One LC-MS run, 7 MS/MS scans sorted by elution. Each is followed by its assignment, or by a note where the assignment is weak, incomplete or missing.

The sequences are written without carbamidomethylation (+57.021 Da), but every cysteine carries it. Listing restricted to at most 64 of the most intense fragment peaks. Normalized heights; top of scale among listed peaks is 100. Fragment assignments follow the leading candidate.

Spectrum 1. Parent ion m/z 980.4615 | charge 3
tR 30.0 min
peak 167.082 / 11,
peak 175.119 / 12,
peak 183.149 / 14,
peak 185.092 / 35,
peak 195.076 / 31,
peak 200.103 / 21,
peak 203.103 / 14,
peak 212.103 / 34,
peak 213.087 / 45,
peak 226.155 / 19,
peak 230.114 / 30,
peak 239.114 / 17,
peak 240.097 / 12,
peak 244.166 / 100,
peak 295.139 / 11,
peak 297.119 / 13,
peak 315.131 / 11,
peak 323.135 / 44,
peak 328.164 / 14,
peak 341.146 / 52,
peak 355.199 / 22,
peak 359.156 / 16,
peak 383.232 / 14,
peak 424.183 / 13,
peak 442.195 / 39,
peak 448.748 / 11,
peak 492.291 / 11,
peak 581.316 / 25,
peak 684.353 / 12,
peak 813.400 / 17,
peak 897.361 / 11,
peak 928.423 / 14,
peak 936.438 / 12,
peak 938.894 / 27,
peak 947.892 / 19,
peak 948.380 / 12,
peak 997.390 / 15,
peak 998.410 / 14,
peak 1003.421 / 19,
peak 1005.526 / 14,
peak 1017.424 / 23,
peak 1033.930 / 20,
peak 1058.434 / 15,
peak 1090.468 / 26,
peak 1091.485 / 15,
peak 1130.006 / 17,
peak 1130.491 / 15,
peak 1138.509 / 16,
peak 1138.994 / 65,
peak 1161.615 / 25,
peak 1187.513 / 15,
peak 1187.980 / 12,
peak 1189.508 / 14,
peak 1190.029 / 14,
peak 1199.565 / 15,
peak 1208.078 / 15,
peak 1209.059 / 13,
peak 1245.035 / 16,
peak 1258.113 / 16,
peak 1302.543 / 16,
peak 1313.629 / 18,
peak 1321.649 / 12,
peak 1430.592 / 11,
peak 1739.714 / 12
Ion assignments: 175.119 is y1 | 200.103 is b2 | 328.164 is b3 | 448.748 is y7²⁺ | 581.316 is y10²⁺ | 1130.491 is b21-H2O²⁺ | 1161.615 is y10 | 1208.078 is y22-H3PO4²⁺ | 1321.649 is y24-H3PO4²⁺
Call: AQQVAEQQSQQEQGGT(ph)PPAPHSPFRR (low, 40%) / AQQVAEQQS(ph)QQEQGGTPPAPHSPFRR (very low, 20%)
Localization is not certain.

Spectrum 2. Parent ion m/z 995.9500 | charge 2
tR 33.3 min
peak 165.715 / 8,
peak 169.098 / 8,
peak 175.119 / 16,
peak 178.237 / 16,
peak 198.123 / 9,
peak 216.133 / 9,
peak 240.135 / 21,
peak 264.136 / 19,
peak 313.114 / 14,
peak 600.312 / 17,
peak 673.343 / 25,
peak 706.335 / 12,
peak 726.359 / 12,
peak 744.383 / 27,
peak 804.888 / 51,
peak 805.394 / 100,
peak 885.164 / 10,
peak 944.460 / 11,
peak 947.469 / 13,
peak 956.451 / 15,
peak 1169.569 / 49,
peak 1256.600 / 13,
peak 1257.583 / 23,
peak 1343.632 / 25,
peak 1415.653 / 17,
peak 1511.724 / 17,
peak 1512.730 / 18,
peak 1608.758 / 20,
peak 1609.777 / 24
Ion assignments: 169.098 is int. PA | 175.119 is y1 | 198.123 is b2-H2O | 216.133 is b2 | 673.343 is y6 | 726.359 is y7-H2O | 744.383 is y7 | 804.888 is y16²⁺ | 944.460 is y9 | 1169.569 is y11 | 1256.600 is y12 | 1343.632 is y13 | 1511.724 is y15 | 1512.730 is y15 isotope | 1608.758 is y16
Call: KSS(ph)PPASSPQAEAPTGGWR (high, 85%)

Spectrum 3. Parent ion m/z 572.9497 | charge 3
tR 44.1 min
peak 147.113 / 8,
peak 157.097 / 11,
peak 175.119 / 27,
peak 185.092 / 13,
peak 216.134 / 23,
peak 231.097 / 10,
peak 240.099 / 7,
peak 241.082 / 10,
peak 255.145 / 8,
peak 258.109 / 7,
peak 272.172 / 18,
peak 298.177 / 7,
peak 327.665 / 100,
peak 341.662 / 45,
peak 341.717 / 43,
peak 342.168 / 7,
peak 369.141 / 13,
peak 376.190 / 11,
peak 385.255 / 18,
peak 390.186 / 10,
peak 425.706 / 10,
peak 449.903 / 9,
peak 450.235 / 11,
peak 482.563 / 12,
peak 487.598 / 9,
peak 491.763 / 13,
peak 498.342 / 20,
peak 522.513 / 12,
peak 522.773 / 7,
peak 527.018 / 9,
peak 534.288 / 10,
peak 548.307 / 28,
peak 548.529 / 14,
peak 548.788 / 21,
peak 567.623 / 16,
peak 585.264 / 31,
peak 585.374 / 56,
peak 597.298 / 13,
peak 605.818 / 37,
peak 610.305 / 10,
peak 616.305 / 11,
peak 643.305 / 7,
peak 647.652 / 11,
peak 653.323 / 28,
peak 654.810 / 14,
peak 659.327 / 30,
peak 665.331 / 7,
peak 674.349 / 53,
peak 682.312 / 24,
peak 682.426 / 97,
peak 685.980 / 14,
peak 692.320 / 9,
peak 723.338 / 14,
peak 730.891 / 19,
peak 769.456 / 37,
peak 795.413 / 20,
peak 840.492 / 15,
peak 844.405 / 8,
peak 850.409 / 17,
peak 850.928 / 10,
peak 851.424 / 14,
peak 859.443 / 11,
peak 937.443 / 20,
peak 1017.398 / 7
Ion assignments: 157.097 is int. SP-CO | 175.119 is y1 | 185.092 is int. SP | 255.145 is b3-H2O | 272.172 is y2 | 298.177 is int. PSI | 341.662 is b8-H3PO4²⁺ | 341.717 is y6²⁺ | 385.255 is y3 | 390.186 is b9-H3PO4²⁺ | 425.706 is b10-H3PO4²⁺ | 450.235 is int. PPASP | 498.342 is y4 | 585.264 is b7-H3PO4 | 585.374 is y5 | 665.331 is y13²⁺ | 674.349 is b15-H3PO4²⁺ | 682.312 is b8-H3PO4 | 682.426 is y6 | 723.338 is b15²⁺ | 769.456 is y7 | 840.492 is y8 | 850.409 is b10-H3PO4 | 937.443 is b11-H3PO4 | 1017.398 is b11-H2O
Call: KGSDGAS(ph)PPASPSIIPR (high, 95%)

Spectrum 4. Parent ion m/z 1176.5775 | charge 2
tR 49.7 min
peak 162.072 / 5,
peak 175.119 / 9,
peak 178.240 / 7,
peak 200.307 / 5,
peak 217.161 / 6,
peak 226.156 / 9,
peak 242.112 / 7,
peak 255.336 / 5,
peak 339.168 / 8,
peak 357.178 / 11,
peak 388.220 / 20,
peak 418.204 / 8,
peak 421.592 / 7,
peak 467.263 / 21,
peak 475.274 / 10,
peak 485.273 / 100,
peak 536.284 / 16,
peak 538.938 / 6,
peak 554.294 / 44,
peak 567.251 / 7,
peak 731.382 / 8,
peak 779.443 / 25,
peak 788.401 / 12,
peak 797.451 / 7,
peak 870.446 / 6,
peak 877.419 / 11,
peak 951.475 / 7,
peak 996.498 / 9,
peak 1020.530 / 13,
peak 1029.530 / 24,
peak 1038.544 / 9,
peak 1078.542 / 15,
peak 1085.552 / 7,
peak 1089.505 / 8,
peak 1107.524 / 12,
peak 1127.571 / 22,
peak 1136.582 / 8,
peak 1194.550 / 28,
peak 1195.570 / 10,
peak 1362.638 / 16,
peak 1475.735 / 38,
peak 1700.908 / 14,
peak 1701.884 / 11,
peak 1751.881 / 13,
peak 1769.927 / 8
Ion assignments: 226.156 is int. PK | 242.112 is int. PGS | 339.168 is int. PPGS | 388.220 is y4 | 467.263 is y5-H2O | 485.273 is y5 | 554.294 is y6-H3PO4 | 779.443 is y8-H3PO4 | 877.419 is y8 | 1089.505 is b10-H2O | 1107.524 is b10 | 1127.571 is prec-H3PO4²⁺ | 1194.550 is b11 | 1362.638 is b13 | 1475.735 is b14 | 1700.908 is b16 | 1769.927 is b17-H3PO4
Call: ACTLELGPHQSPALPKS(ph)PPGSK (high, 90%)

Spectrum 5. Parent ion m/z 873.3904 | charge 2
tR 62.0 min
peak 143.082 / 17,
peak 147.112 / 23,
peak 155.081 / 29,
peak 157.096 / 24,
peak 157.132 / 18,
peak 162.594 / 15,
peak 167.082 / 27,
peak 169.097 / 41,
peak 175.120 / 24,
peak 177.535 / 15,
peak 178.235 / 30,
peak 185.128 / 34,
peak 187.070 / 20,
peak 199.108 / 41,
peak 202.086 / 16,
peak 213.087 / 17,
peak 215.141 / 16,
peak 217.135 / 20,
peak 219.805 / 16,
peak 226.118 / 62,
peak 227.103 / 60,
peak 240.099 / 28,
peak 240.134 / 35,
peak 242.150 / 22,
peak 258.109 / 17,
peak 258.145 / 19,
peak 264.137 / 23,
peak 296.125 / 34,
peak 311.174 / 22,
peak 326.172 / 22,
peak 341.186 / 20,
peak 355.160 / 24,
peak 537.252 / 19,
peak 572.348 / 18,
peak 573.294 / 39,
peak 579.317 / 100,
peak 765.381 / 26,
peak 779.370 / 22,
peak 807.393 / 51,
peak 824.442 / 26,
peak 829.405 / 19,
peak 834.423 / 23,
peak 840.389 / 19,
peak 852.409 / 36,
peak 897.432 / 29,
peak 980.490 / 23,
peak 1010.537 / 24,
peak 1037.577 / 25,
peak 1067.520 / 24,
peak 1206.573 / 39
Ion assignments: 147.112 is y1 | 157.132 is a2 | 185.128 is b2 | 355.160 is int. PEQ | 579.317 is y5 | 765.381 is y6 | 834.423 is y7-H2O | 852.409 is y7 | 980.490 is y8 | 1206.573 is y10
Call: LATSS(ph)PEQSWPSTFK (low, 55%) / LATS(ph)SPEQSWPSTFK (very low, 20%) / LAT(ph)SSPEQSWPSTFK (very low, 15%)
Localization is not certain.

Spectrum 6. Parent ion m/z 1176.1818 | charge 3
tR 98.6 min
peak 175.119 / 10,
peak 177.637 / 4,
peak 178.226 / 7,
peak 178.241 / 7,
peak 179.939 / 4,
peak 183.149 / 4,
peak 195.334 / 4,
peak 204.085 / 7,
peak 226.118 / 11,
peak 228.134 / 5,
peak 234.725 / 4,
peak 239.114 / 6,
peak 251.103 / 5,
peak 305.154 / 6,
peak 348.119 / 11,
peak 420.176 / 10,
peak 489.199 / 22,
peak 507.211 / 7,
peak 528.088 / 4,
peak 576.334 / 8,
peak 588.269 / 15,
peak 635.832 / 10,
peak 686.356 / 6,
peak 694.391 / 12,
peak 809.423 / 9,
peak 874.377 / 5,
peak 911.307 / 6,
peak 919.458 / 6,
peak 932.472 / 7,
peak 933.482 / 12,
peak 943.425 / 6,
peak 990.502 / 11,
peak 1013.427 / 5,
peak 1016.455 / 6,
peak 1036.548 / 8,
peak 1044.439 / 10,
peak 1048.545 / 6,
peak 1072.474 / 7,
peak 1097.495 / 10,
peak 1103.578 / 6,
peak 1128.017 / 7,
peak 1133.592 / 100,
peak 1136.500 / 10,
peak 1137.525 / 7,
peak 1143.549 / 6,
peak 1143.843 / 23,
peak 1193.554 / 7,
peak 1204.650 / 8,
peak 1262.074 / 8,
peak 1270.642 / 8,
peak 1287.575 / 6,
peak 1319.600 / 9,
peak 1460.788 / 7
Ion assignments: 175.119 is y1 | 228.134 is int. NI | 239.114 is int. TH | 251.103 is int. YS | 420.176 is b3 | 489.199 is b4-H2O | 507.211 is b4 | 588.269 is b5-H2O | 635.832 is y11²⁺ | 686.356 is y12²⁺ | 694.391 is y6 | 809.423 is y7 | 1016.455 is a8 | 1036.548 is y9 | 1044.439 is b8 | 1133.592 is y10 | 1136.500 is y20-H3PO4²⁺ | 1270.642 is y11
Call: (ac)-VDYSVWDHIEVS(ph)DDEDETHPNIDTASLFR (high, 85%)

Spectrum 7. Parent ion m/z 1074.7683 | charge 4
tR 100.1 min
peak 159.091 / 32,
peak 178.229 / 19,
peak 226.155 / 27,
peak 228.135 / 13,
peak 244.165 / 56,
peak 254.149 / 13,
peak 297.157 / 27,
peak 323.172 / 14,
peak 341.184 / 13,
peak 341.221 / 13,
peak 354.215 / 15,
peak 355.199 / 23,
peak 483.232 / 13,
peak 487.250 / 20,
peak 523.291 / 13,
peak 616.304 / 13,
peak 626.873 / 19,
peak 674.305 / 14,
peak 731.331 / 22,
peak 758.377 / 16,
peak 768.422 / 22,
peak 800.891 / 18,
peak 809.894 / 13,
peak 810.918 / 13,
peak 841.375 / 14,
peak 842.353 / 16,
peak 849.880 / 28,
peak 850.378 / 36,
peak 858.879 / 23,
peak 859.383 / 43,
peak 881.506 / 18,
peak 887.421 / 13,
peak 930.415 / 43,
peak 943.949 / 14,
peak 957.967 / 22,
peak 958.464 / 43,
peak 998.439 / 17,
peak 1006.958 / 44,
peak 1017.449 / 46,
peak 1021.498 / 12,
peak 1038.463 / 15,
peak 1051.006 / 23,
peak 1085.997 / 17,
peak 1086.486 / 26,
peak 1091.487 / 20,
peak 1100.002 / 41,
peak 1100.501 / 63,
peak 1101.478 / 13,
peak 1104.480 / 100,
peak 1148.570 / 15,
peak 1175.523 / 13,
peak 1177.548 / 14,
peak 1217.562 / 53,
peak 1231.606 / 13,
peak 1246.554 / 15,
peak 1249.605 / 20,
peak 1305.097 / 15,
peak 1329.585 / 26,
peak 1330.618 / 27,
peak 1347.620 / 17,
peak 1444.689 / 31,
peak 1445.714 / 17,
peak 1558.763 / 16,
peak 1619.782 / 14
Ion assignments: 159.091 is imm W | 226.155 is y2-H2O | 228.135 is int. IN | 244.165 is y2 | 254.149 is int. PGV | 297.157 is int. PAQ | 341.184 is int. PGVS | 341.221 is int. LIN | 354.215 is b3-NH3 | 355.199 is y3-NH3 | 487.250 is y4 | 616.304 is y5 | 674.305 is b11²⁺ | 731.331 is y6 | 809.894 is b15-H3PO4²⁺ | 841.375 is y7-H2O | 842.353 is y7-NH3 | 849.880 is b15-H2O²⁺ | 850.378 is b15-NH3²⁺ | 858.879 is b15²⁺ | 859.383 is y7 | 930.415 is y8 | 957.967 is b18-H3PO4²⁺ | 958.464 is b18-H3PO4²⁺ isotope | 998.439 is b18-NH3²⁺ | 1006.958 is b18²⁺ | 1017.449 is y9 | 1038.463 is b8 | 1051.006 is b19-H3PO4²⁺ | 1086.486 is y10-H2O | 1091.487 is b19-NH3²⁺ | 1100.002 is b19²⁺ | 1100.501 is b19²⁺ isotope | 1104.480 is y10 | 1148.570 is b10-H3PO4 | 1175.523 is b9 | 1217.562 is y11 | 1246.554 is b10 | 1249.605 is b11-H3PO4 | 1305.097 is b24-NH3²⁺ | 1329.585 is b11-H2O | 1347.620 is b11 | 1444.689 is y13
Call: LRTES(ph)IEEHATPNSAPAQWPGVSSLINLLSSAQDEDQPK (moderate, 65%) / LRT(ph)ESIEEHATPNSAPAQWPGVSSLINLLSSAQDEDQPK (very low, 20%)
Localization is not certain.

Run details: Sample source (organism): Mus musculus. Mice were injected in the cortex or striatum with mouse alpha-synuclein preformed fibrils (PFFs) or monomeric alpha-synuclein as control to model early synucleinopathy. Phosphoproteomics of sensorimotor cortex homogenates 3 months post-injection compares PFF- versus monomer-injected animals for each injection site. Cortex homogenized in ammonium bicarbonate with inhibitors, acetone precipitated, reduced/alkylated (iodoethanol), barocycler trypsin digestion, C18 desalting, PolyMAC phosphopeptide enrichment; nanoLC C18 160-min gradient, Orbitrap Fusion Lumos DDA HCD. Recorded for this sample: strain: C57; material: sensorimotor cortex homogenate; treatment: monomeric alpha-synuclein (control); time: 3 months post-injection; extract: phosphopeptide enrichment (PolyMAC). The proteins underwent trypsin digestion. Instrument: Orbitrap Fusion Lumos, HCD.